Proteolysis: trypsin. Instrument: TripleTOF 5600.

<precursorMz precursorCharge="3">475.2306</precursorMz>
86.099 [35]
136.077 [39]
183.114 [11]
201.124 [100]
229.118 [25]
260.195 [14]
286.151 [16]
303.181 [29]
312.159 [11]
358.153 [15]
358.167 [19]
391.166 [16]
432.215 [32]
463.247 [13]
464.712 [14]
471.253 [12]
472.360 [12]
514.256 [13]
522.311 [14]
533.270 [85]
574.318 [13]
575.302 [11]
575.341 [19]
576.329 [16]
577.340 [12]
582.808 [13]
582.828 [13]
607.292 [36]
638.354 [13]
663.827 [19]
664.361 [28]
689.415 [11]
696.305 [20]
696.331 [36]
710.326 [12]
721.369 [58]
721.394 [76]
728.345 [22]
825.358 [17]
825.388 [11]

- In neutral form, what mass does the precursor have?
  Result 1422.670 Da; calc: (m/z − 1.00728) × 3.

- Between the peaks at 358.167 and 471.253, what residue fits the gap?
  The match is leucine or isoleucine (L/I): gap 113.086, residue mass 113.084.

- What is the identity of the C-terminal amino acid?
  R, arginine.

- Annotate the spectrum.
  303.18 y2 +QR; 432.22 y3 +E; 533.27 y4 +T; 696.33 y5 +Y; 825.39 y6 +E; 358.17 b3 +EDL; 471.25 b4 +L; 728.35 b6 +QE; 286.15 y2-NH3; 710.33 b6-H2O; 86.10 imm(L/I); 136.08 imm(Y)

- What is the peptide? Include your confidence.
  EDLLQEYTEQR
Match probability: 0.90

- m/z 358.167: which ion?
  m/z 358.167 corresponds to b3, i.e. the first 3 residues (EDL), charge 1+.

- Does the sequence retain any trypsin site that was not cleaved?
  It has none.

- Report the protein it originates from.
  Supervillin (SVIL, O95425), residues 1372 to 1382.